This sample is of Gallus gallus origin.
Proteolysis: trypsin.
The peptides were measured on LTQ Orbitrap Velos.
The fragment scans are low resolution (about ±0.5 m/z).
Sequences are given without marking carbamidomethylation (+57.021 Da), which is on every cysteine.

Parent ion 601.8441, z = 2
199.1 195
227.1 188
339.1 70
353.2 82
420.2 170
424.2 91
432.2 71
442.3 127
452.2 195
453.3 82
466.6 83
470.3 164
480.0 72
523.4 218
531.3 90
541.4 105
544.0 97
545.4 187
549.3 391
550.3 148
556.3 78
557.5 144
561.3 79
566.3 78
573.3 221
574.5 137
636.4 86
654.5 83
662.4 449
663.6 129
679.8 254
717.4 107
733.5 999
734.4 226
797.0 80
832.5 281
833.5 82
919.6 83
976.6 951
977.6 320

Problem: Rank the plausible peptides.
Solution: LLGSVALECIK (confidence 99%)

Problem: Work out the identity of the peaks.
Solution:
mz,ion
199.1,a2
227.1,b2
353.2,b4-H2O
420.2,y3
442.3,a5
452.2,b5-H2O
453.3,b5-H2O isotope
470.3,b5
480.0,y9-H2O²⁺
523.4,b6-H2O
531.3,y4-H2O
541.4,b6
545.4,y10²⁺
549.3,y4
550.3,y4 isotope
636.4,b7-H2O
654.5,b7
662.4,y5
663.6,y5 isotope
733.5,y6
734.4,y6 isotope
832.5,y7
833.5,y7 isotope
919.6,y8
976.6,y9
977.6,y9 isotope

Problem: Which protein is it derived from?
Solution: Apolipoprotein B (APOB, A0A8V0XV56), residues 786 to 796.

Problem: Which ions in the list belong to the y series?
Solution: y3, y4, y5, y6, y7, y8, y9 and y10.

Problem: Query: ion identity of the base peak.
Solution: The m/z 733.5 peak is y6, meaning the last 6 residues (ALECIK), charge 1+.